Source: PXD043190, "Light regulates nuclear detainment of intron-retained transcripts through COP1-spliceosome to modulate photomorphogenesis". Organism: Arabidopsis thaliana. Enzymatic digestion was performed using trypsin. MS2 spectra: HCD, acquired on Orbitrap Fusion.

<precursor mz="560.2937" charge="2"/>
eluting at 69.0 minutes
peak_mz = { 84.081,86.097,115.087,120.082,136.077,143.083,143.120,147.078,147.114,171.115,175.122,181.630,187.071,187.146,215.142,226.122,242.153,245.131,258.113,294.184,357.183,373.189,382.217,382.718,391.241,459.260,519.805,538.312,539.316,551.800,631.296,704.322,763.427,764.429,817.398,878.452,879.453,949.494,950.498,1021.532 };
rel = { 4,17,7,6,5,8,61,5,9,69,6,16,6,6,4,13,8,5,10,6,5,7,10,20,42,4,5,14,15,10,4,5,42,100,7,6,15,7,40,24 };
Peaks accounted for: 147.114 is y1 +K, 294.184 is y2 +F, 391.241 is y3 +P, 538.312 is y4 +F, 763.427 is y6 +PQ, 382.217 is y6^2, 878.452 is y7 +D, 949.494 is y8 +A, 171.115 is b2 +VA, 242.153 is b3 +A, 357.183 is b4 +D, 143.120 is a2, 115.087 is int AA-CO, 143.083 is int AA, 226.122 is int PQ, 245.131 is int FP, 258.113 is int AAD, 84.081 is imm K-NH3, 120.082 is imm F
Peptide call: VAADPQFPFK, near certain, 99%
Mass error: -2.9 ppm
Matched intensity: 51%
Cleavages seen: 7 of 9
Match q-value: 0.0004
Neutral mass: 1118.573 Da
Order not shown by the fragments: V1-A2, P5-Q6